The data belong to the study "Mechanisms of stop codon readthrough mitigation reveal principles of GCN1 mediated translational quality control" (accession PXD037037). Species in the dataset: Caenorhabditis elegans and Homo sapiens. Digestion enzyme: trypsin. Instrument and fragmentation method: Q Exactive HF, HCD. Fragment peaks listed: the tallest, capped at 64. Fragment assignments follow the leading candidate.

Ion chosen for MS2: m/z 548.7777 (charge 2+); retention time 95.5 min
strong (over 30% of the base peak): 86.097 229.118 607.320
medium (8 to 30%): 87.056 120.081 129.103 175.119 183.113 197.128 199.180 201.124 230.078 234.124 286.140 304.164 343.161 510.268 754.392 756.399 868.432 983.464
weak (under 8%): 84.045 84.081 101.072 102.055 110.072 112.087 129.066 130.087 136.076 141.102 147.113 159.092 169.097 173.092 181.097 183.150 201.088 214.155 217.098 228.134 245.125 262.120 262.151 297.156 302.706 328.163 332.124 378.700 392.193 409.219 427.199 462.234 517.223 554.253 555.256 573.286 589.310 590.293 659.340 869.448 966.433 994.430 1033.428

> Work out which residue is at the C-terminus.
Arginine, i.e. R.

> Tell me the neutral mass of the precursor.
The calculation (m/z − 1.00728) × 2 returns 1095.541 Da.

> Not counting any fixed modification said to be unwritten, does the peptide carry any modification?
None to report.

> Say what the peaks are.
y1+ = 175.119; y2+ = 262.151; y3+ = 409.219; y4+ = 510.268; y5+ = 607.320; y5++ = 304.164; y6+ = 754.392; y7+ = 868.432; y8+ = 983.464; b2+ = 229.118; b3+ = 343.161; y2-NH3+ = 245.125; y3-NH3+ = 392.193; y5-H2O+ = 589.310; y5-NH3+ = 590.293; y8-NH3+ = 966.433; a2+ = 201.124; int. DN = 230.078; int. NF-CO = 234.124; int. NF = 262.120; imm. L/I = 86.097; imm. N = 87.056; imm. R-NH3 = 112.087; imm. F = 120.081

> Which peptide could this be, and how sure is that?
LDNFPTFSR, 99%

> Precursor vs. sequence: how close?
Expected m/z 548.7747; deviation +5.4 ppm.

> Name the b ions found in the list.
b2 and b3.

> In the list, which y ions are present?
y1, y2, y3, y4, y5, y6, y7 and y8.

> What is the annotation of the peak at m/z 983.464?
m/z 983.464 corresponds to y8+, i.e. the last 8 residues (DNFPTFSR), charge 1+.